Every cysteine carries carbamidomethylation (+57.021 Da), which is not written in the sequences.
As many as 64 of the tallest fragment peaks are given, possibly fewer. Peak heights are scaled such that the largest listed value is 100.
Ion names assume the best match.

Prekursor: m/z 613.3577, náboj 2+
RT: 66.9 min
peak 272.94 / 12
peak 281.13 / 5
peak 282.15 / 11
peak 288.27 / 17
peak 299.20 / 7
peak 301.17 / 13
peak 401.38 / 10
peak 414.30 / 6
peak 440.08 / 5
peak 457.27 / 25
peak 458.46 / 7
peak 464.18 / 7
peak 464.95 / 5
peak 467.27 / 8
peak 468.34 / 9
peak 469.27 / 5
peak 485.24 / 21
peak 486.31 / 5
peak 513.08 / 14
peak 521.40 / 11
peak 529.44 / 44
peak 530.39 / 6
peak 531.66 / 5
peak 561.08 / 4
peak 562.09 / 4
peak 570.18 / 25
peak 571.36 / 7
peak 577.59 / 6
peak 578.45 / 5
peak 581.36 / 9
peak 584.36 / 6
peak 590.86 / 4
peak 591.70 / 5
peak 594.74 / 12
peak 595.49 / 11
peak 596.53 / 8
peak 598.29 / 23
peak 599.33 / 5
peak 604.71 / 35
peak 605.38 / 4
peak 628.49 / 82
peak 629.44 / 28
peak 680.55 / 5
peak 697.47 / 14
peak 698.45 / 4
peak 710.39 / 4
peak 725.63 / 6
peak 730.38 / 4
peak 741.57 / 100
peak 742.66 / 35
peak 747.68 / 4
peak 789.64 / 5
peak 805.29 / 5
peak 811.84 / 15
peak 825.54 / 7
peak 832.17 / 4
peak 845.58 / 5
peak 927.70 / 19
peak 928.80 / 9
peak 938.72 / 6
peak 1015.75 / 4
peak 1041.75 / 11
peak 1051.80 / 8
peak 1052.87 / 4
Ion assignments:
y2	288.27
y3	401.38
y4	529.44
y5	628.49
y6	741.57
y7	927.70
y8	1041.75
y8(2+)	521.40
y9(2+)	570.18
b3	299.20
b4	485.24
b5	598.29
b6	697.47
b7	825.54
b8	938.72
b9	1051.80
b3-H2O	281.13
b3-NH3	282.15
b4-H2O	467.27
b4-NH3	468.34
b5-NH3	581.36
a4	457.27
parent-H2O(2+)	604.71
b4 13C	486.31
y4 13C	530.39
b5 13C	599.33
y5 13C	629.44
b6 13C	698.45
y6 13C	742.66
y7 13C	928.80
b9 13C	1052.87
Candidates, best first:
1) SPNWIVQLLR | 0.99
Formula: C57H92N16O14; Theoretical neutral mass: 1224.6979 Da; Backbone bonds with an ion: 9 of 9; Organism: Trypanosoma brucei; Observed mass: 1224.701 Da

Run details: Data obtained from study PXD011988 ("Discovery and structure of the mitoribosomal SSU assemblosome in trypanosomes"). Sample: Trypanosoma brucei brucei TREU927. Conditions of this sample: strain: TREU927; material: affinity-purified mitoribosomal small subunit assembly intermediate. The enzyme used for digestion was trypsin. Data were collected on LTQ Orbitrap Elite. Low-resolution MS/MS; allow 0.5 m/z on fragment masses.